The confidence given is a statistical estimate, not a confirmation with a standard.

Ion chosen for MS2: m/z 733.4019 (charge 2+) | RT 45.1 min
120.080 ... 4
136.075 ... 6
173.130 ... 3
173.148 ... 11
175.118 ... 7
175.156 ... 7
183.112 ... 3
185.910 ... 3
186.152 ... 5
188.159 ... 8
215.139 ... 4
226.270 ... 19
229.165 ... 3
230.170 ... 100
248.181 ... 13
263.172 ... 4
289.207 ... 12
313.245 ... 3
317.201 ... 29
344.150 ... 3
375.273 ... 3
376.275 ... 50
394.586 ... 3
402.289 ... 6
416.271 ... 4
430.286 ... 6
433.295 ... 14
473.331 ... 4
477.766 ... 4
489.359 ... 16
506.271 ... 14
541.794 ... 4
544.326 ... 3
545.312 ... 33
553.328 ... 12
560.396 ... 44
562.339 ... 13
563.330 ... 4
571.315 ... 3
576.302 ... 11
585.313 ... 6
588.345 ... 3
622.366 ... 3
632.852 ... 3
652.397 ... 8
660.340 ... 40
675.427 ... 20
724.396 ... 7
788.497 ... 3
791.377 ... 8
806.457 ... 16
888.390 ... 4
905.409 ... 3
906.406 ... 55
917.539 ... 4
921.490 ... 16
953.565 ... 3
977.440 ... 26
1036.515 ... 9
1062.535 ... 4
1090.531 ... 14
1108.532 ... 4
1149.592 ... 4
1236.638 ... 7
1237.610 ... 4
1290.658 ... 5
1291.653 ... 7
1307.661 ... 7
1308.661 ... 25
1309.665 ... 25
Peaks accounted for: cleaved tag = 230.17, a1 = 289.21, b1 = 317.20, y1 = 376.28, a2 = 402.29, b2 = 430.29, y2 = 489.36, b3 = 545.31, y3 = 560.40, b4 = 660.34, y4 = 675.43, prec-H2O²⁺ = 724.40, b5 = 791.38, y5 = 806.46, b6-H2O = 888.39, b6 = 906.41, y6 = 921.49, b7 = 977.44, y7 = 1036.52, a8 = 1062.54, b8 = 1090.53, y8 = 1149.59
Call: (+229.16)-SLDDMDALK(+229.16) [0.99]
Calculated monoisotopic mass: 1464.7900 Da
Error: -0.5 ppm
Bond coverage: 8 of 8
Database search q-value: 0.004
Source protein: ADP-ribosylation factor-like protein 15 (ARL15, Q9NXU5)
Residues: 176-184
Specificity: one end was not made by the enzyme
Order not fixed by the main ion series: none

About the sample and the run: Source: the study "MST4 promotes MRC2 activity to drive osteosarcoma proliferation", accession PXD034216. Sample organism: Homo sapiens. Experimental condition: strain: SaOS-2; material: osteosarcoma cells; tmt mix: MST4 overexpression and empty vector control, three replicates each. The proteins had been digested by trypsin. Recorded with HCD fragmentation (instrument: Orbitrap Fusion).